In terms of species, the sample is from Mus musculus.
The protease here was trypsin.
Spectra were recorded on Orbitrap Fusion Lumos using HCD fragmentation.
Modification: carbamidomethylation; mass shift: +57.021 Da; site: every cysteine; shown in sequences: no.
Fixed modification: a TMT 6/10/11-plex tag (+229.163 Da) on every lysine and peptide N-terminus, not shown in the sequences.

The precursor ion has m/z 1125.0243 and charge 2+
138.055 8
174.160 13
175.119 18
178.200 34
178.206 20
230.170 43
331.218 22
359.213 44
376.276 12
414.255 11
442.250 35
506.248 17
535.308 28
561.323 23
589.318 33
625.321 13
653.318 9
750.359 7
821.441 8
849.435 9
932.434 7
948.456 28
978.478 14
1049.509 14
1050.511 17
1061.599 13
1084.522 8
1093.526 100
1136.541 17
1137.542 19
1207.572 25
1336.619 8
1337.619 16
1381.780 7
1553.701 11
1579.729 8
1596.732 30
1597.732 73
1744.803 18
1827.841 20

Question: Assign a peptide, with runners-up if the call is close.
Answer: {"EM(+15.99)FPYEASTPTGISASCR": "confident, 99%"}

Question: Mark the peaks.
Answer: 175.119 is y1, 948.456 is y9, 1049.509 is y10, 1136.541 is y11, 1207.572 is y12, 1336.619 is y13, 1596.732 is y15, 359.213 is b1, 506.248 is b2, 653.318 is b3, 442.250 is b2-CH4SO, 589.318 is b3-CH4SO, 849.435 is b5-CH4SO, 978.478 is b6-CH4SO, 331.218 is a1, 625.321 is a3, 230.170 is cleaved tag, 1050.511 is y10 M+1, 1137.542 is y11 M+1

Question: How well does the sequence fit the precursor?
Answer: From the calculated m/z, 1125.0244, an error of -0.1 ppm follows.

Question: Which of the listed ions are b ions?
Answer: b1, b2 and b3.